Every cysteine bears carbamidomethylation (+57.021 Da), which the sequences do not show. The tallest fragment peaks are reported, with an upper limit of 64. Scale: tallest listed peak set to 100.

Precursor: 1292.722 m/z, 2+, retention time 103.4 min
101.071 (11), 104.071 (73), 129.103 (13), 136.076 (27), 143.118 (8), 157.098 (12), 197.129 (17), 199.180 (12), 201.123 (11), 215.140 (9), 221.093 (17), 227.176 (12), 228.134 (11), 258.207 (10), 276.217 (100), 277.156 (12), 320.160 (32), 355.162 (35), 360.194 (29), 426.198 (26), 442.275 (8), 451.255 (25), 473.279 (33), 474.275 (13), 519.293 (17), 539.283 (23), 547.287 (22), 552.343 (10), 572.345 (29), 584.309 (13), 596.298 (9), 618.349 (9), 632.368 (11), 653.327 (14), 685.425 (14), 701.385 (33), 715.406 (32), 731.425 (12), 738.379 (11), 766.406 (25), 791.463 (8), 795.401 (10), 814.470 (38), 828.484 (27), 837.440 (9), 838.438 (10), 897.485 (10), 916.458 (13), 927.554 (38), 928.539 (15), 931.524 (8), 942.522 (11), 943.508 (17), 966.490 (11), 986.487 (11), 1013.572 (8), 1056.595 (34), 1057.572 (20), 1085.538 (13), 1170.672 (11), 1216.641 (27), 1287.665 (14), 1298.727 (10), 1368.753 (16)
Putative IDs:
- LLEPVYLVEIQAPEQALGGIYGVL (90%)
Modified residues: none | Backbone bonds with an ion: 9 of 23 | From protein: Tr-type G domain-containing protein (AXG93_1040s1360, A0A176VGF7) | Position in protein: 725-748 | Taxon: Marchantia polymorpha | Specificity: one end was not made by the enzyme
Annotation: Q immonium at 101.071 | Y immonium at 136.076 | a2 at 199.180 | b2 at 227.176 | int(LGG) at 228.134 | int(YGV) at 320.160 | int(PEQ) at 355.162 | int(PVY) at 360.194 | int(QAPE) at 426.198 | y4 at 451.255 | int(PEQAL) at 539.283 | b5 at 552.343 | int(PVYLV) at 572.345 | int(PVYLVE) at 701.385 | b6 at 715.406 | y8 at 791.463 | b7 at 828.484 | b8 at 927.554 | b9 at 1056.595 | y12 at 1216.641 | b12 at 1368.753

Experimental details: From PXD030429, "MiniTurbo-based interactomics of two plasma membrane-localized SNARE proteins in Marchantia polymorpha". The sample derives from Marchantia polymorpha. Proteins were cut into peptides with trypsin. MS/MS on Q Exactive, fragmentation by HCD.